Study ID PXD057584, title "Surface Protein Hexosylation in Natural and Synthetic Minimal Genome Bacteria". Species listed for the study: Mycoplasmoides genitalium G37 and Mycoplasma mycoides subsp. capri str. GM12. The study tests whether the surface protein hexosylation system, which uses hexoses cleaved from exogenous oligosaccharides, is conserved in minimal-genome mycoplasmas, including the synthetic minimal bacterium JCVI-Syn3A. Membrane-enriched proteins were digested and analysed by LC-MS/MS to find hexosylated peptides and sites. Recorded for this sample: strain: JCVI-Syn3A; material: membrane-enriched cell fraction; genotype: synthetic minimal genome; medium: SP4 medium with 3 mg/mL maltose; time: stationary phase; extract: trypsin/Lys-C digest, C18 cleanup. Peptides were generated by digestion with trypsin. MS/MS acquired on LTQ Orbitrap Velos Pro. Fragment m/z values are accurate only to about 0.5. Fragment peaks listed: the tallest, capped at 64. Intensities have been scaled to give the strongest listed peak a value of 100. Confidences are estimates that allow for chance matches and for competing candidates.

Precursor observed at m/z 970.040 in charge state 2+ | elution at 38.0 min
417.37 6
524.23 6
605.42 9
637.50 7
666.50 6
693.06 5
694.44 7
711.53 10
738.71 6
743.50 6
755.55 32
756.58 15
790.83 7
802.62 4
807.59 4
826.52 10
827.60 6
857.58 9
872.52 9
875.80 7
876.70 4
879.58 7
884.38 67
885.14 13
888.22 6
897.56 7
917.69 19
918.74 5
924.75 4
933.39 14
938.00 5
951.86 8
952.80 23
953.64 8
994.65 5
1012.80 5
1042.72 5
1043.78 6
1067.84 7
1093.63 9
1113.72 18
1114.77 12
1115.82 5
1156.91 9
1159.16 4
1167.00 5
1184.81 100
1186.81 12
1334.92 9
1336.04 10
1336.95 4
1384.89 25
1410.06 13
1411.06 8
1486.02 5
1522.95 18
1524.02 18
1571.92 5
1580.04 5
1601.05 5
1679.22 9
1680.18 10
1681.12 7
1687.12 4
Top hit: [Carbamidomethyl]-DYLRPAVGLAAPQIGVNK
Probability correct: 0.70
Could also be: D[Carbamidomethyl]YLRPAVGLAAPQIGVNK - 0.15
From protein: Peptide deformylase (def, A0AAE2JTC8) | Location: 69-86
Interpreted peaks under the best match: y4 = 417.37 | b4 = 605.42 | y7 = 755.55 | y7 13C = 756.58 | y16++ = 802.62 | y8 = 826.52 | y8 13C = 827.60 | b7 = 872.52 | y9-H2O = 879.58 | y17++ = 884.38 | y9 = 897.56 | b9 = 1042.72 | y11 = 1067.84 | b10 = 1113.72 | b10 13C = 1114.77 | b11 = 1184.81 | y14 = 1334.92 | b14 = 1522.95 | b14 13C = 1524.02 | b15 = 1580.04 | b16 = 1679.22 | b16 13C = 1680.18